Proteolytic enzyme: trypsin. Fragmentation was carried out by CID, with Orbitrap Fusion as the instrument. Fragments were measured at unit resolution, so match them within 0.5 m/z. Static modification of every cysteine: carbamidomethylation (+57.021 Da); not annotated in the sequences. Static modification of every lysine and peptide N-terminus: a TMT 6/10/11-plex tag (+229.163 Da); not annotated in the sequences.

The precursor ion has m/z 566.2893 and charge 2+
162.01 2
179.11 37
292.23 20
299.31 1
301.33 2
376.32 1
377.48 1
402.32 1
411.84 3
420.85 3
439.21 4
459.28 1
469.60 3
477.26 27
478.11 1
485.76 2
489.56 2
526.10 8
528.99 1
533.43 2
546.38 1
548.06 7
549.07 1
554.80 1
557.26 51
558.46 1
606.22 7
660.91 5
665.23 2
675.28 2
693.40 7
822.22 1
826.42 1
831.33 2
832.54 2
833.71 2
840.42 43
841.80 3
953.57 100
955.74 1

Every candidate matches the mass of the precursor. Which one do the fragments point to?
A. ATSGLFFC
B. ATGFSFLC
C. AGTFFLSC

Answer B: ATGFSFLC. Counting the matched b and y ions gives 7 for A, 12 for B and 7 for C.

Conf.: 0.99
Fragment assignments:
179.11: y1
292.23: y2
301.33: b1
439.21: y3
526.10: y4
557.26: parent-H2O^2
606.22: b4
693.40: b5
840.42: b6
953.57: b7